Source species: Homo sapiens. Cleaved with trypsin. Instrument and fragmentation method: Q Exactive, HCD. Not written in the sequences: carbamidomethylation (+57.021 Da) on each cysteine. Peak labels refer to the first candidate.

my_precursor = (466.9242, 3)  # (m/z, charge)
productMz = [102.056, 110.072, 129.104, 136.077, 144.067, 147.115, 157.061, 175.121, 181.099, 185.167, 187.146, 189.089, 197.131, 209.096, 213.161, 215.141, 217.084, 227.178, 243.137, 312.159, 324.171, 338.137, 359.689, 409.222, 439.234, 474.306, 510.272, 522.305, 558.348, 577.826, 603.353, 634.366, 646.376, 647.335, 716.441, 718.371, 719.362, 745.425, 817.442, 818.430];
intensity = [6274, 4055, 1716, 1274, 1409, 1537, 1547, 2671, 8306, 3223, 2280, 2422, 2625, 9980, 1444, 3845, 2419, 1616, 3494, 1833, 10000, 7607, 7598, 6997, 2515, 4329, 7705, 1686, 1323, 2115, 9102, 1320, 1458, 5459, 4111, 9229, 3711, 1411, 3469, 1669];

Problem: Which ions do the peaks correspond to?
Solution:
- 102.056: a1
- 110.072: H immonium
- 136.077: Y immonium
- 175.121: y1
- 185.167: internal LV-CO
- 209.096: b2-H2O
- 213.161: internal LV
- 215.141: internal EL-CO
- 227.178: internal LL
- 243.137: internal EL
- 324.171: y5++
- 338.137: b3-H2O
- 359.689: y6++
- 409.222: y7++
- 439.234: y3
- 510.272: y4
- 522.305: y9++
- 577.826: y10-H2O++
- 647.335: y5
- 718.371: y6
- 817.442: y7

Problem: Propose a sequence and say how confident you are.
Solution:
#1 EPELLVAHAYTR | very high, 99%

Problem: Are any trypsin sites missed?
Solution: None present.